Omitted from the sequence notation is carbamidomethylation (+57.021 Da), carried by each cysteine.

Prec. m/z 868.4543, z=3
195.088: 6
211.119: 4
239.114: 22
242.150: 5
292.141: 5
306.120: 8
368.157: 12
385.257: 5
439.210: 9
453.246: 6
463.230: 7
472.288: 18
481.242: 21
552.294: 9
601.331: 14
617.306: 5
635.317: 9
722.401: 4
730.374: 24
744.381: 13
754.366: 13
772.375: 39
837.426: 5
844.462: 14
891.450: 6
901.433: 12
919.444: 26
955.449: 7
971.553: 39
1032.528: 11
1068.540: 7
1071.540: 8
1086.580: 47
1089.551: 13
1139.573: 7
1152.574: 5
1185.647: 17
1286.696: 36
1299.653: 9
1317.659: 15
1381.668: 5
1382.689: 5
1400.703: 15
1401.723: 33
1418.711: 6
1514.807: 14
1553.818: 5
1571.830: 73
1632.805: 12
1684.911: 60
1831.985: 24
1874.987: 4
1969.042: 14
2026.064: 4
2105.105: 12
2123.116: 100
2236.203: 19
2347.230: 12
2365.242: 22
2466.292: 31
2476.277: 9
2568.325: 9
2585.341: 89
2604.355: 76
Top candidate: HTELPGHFIGLN(deam)TVDKLEESPLR
ID confidence: secure, 99%
PTMs: deamidation on N12 | Formula: C116H183N31O37 | Calculated mass: 2602.3391 Da | Bonds covered: 19 of 22 | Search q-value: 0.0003 | From protein: Acetyl-CoA carboxylase (ACC1, Q00955)
Fragment annotation: [(2123.12, "y(19)"), (1571.83, "y(14)"), (1684.91, "y(15)"), (1086.58, "y(9)"), (772.38, "b(7)"), (971.55, "y(8)"), (1286.70, "y(11)"), (1401.72, "y(12)"), (2466.29, "y(22)"), (919.44, "b(8)"), (1831.99, "y(16)"), (730.37, "y(6)"), (2365.24, "y(21)"), (239.11, "b(2)"), (481.24, "b(4)"), (2236.20, "y(20)"), (472.29, "y(4)"), (1185.65, "y(10)"), (1317.66, "b(12)"), (1400.70, "b(13)-H2O"), (1969.04, "y(17)"), (601.33, "y(5)"), (1514.81, "y(13)"), (744.38, "a(7)"), (754.37, "b(7)-H2O"), (1089.55, "b(10)"), (1632.81, "b(15)"), (2347.23, "y(21)-H2O"), (2105.11, "y(19)-H2O"), (368.16, "b(3)"), (901.43, "b(8)-H2O"), (1032.53, "b(9)"), (635.32, "b(6)"), (439.21, "PGHF internal"), (552.29, "PGHFI internal"), (1299.65, "b(12)-H2O"), (1071.54, "b(10)-H2O"), (463.23, "b(4)-H2O"), (1418.71, "b(13)"), (891.45, "a(8)"), (453.25, "a(4)"), (195.09, "GH internal"), (385.26, "y(3)"), (292.14, "PGH internal"), (1553.82, "y(14)-H2O"), (617.31, "b(6)-H2O"), (211.12, "a(2)"), (2026.06, "y(18)")]

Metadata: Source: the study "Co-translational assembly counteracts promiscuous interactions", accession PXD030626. The biological material was derived from Saccharomyces cerevisiae. Conditions of this sample: material: affinity pull-down eluate. The digesting enzyme was trypsin. Run on Orbitrap Fusion Lumos. Processing: isotope clusters collapsed and converted to charge 1; other peaks left as measured.